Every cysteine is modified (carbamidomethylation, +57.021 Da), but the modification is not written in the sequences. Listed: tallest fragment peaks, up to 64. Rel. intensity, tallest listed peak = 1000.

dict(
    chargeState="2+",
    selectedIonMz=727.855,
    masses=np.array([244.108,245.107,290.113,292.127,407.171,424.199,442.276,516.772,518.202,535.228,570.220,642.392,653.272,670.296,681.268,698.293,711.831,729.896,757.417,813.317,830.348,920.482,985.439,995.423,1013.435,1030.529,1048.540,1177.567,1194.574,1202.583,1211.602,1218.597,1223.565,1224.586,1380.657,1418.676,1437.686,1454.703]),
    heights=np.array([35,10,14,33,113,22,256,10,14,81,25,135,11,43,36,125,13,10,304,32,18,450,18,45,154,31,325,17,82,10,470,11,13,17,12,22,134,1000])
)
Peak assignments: 442.276 y4; 642.392 y5; 757.417 y6; 920.482 y7; 1048.540 y8; 1211.602 y9; 244.108 b2; 407.171 b3; 535.228 b4; 698.293 b5; 813.317 b6; 1013.435 b7; 1223.565 b9; 1030.529 y8-H2O; 1194.574 y9-NH3; 1380.657 y10-NH3; 518.202 b4-NH3; 681.268 b5-NH3; 995.423 b7-H2O; 670.296 a5; 985.439 a7; 1454.703 prec; 292.127 internal-YQ; 570.220 internal-YQYD
Peptide call: GWYQYDK[Lactyl]PLGR, probable, 90%
Molecular formula: C68H95N17O19
From protein: Peroxisomal bifunctional enzyme (Ehhadh, Q9DBM2)
Observed mass: 1453.695 Da
Order not shown by the fragments: G1-W2, P8-L9, G10-R11

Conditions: The sample was obtained from Mus musculus. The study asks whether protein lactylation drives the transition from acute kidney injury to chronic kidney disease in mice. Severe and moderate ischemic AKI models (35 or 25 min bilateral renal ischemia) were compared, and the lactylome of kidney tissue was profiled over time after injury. Experimental condition: material: kidney. The sample was digested using trypsin. Acquisition instrument: timsTOF Pro. The software merged each recognised isotope cluster into one peak at charge 1.